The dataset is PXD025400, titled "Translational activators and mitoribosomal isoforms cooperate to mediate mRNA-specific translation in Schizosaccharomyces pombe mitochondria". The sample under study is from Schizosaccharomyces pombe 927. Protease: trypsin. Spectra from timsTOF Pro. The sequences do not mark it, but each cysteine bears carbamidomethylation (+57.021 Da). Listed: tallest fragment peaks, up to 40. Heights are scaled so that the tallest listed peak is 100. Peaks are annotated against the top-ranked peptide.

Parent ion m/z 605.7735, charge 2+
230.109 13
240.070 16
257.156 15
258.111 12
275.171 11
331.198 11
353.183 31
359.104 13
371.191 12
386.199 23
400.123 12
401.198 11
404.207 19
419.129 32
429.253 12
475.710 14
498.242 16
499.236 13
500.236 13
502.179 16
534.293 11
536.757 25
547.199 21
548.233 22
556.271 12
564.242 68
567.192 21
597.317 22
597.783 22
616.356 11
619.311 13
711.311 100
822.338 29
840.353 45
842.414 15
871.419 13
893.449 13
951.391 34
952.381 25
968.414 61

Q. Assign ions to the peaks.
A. 275.17: y2 +QK | 404.21: y3 +E | 564.24: y4 +C | 711.31: y5 +F | 840.35: y6 +E | 968.41: y7 +Q | 371.19: b3 +ELQ | 500.24: b4 +E | 386.20: y3-H2O | 822.34: y6-H2O | 951.39: y7-NH3 | 475.71: y7-H2O²⁺ | 353.18: b3-H2O

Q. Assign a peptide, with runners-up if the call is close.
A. ELQEFCEQK
Reliability: 99%
Close rivals: nothing close

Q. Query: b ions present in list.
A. b3 and b4.

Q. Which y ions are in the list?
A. y2, y3, y4, y5, y6 and y7.

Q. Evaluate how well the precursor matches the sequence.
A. Using the theoretical m/z of 605.7741, one obtains an error of -0.9 ppm.

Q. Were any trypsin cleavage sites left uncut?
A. Missed sites: 0.